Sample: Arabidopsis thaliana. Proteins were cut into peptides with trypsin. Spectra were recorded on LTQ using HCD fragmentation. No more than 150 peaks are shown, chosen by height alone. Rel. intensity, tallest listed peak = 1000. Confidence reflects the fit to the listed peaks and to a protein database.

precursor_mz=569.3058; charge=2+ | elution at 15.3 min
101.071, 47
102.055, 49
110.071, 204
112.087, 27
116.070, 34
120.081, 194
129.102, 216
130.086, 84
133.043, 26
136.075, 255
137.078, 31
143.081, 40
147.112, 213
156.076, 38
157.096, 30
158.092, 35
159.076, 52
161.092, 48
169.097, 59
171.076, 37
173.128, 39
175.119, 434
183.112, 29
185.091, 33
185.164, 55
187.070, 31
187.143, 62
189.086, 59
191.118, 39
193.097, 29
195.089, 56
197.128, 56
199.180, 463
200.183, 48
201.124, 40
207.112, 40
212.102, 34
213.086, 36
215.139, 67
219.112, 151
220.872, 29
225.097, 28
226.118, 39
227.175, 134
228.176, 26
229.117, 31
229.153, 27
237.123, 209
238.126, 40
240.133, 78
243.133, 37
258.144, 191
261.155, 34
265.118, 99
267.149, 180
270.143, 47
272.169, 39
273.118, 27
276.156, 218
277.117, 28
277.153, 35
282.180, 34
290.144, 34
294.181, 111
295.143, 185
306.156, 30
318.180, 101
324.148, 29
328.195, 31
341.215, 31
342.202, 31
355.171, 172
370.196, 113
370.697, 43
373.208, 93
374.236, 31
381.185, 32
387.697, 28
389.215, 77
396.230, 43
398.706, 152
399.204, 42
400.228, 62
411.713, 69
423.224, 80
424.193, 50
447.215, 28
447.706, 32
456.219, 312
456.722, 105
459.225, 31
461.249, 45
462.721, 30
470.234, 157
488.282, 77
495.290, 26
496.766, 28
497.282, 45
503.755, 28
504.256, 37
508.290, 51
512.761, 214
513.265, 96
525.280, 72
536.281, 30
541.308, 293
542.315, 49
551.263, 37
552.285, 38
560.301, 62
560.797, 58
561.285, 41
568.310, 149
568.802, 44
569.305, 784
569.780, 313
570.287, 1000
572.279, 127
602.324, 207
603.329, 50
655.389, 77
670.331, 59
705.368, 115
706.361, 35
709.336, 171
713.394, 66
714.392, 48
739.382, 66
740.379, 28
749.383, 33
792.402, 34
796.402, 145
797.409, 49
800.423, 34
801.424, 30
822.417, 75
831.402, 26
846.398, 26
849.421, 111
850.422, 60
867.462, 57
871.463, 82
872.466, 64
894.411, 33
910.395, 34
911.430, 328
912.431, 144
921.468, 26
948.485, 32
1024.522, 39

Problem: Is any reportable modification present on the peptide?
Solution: No modifications to list.

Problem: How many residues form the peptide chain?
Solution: The peptide has 10 residues.

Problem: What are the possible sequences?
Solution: LLDGHNVVDR (high)

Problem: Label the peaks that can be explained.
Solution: 569.305 is precursor^2, 199.180 is a2, 175.119 is y1, 911.430 is y8, 456.219 is y8^2, 512.761 is y9^2, 602.324 is y5, 110.071 is imm(H), 398.706 is y7^2, 796.402 is y7, 912.431 is y8 13C, 227.175 is b2, 370.196 is y6^2, 456.722 is y8^2 13C, 513.265 is y9^2 13C, 488.282 is y4, 389.215 is y3, 739.382 is y6, 560.301 is precursor-18^2, 508.290 is a5, 603.329 is y5 13C, 797.409 is y7 13C, 200.183 is a2 13C, 370.697 is y6^2 13C, 399.204 is y7^2 13C, 1024.522 is y9, 158.092 is y1-17, 290.144 is y2, 894.411 is y8-17, 447.706 is y8-17^2, 342.202 is b3, 536.281 is b5, 447.215 is y8-18^2, 740.379 is y6 13C, 503.755 is y9-18^2, 112.087 is imm(R-17), 273.118 is y2-17, 228.176 is b2 13C

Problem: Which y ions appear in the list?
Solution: y1, y2, y3, y4, y5, y6, y7, y8 and y9.